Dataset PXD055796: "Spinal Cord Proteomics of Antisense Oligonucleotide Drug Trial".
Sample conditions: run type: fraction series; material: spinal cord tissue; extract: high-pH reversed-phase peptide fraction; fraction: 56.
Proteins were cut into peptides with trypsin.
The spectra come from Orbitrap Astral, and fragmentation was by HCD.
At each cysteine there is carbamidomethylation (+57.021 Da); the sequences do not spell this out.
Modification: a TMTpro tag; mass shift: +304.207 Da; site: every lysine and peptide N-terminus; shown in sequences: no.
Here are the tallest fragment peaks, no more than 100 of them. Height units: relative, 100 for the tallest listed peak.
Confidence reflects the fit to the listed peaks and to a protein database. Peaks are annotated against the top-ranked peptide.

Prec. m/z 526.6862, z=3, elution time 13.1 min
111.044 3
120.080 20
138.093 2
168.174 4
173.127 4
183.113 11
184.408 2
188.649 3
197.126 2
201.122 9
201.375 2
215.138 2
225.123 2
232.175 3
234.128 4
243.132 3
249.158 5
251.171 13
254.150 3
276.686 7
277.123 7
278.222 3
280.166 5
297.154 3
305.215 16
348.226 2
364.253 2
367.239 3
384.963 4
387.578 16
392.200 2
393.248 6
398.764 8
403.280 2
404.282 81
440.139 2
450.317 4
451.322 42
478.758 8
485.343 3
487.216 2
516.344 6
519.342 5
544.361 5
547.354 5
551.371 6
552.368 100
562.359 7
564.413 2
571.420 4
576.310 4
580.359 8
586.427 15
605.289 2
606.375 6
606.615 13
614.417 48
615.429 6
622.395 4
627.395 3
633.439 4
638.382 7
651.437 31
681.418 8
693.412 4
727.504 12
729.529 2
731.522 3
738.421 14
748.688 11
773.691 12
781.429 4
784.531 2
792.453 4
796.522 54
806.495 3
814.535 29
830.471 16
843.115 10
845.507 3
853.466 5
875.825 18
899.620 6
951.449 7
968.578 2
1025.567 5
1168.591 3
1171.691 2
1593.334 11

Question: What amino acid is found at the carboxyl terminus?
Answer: It is lysine (K).

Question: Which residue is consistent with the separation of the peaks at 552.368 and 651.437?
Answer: Difference 99.069, in line with valine (V) (residue mass 99.068).

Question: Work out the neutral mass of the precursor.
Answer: Taking the proton mass 1.00728 off the m/z and then multiplying by 3 gives 1577.037 Da.

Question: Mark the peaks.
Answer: y1 = 451.322, y2 = 552.368, y2^2+ = 276.686, y3 = 651.437, b1 = 404.282, b3 = 614.417, b4 = 727.504, b5 = 814.535, b5-H2O = 796.522, a3 = 586.427, int(IS-CO) = 173.127, int(IS-H2O) = 183.113, int(IS) = 201.122, intact tag = 305.215

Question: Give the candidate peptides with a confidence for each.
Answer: VPLISIVTK
Confidence: secure

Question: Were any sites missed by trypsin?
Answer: Zero.

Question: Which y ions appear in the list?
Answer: y1, y2 and y3.

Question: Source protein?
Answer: Cytochrome P450 2U1 (CYP2U1, Q7Z449), residues 153 to 161.